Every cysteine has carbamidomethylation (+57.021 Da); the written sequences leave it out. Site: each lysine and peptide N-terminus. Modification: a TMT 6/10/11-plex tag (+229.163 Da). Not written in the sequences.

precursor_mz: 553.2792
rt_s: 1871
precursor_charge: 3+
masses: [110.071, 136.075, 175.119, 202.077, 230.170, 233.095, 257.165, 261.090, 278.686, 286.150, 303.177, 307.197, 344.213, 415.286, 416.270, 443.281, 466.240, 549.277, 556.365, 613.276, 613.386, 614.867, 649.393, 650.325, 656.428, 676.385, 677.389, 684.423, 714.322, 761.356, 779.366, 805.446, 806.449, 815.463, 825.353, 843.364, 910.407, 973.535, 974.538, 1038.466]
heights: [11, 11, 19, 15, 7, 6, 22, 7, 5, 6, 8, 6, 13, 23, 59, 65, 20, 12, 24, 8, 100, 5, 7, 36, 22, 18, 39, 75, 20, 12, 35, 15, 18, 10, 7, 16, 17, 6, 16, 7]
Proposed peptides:
1. GGVLGAMETM[Oxidation]YQR (confidence 99%)
Modified residues: oxidation on M10
Calculated monoisotopic mass: 1656.8167 Da
Mass error: -0.5 ppm
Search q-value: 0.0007
Observed mass: 1656.816 Da
Ion assignments: 136.075 (Imm-Y), 175.119 (y1), 230.170 (tag ion), 233.095 (internal-ME-CO), 261.090 (internal-ME), 286.150 (y2-NH3), 303.177 (y2), 344.213 (b2), 415.286 (a3), 443.281 (b3), 466.240 (y3), 549.277 (y4-CH4SO), 556.365 (b4), 613.276 (y4), 613.386 (b5), 650.325 (y5-CH4SO), 656.428 (a6), 684.423 (b6), 714.322 (y5), 779.366 (y6-CH4SO), 815.463 (b7), 825.353 (y6-H2O), 843.364 (y6), 910.407 (y7-CH4SO), 1038.466 (y9-CH4SO)

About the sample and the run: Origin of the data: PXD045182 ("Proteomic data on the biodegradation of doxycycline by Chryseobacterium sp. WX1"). Taxonomy: Chryseobacterium sp. P567. Sample conditions: strain: WX1; material: cells; time: 24 h; medium: doxycycline degradation medium. Proteins were cut into peptides with trypsin. MS2 spectra: HCD, acquired on Orbitrap Exploris 480.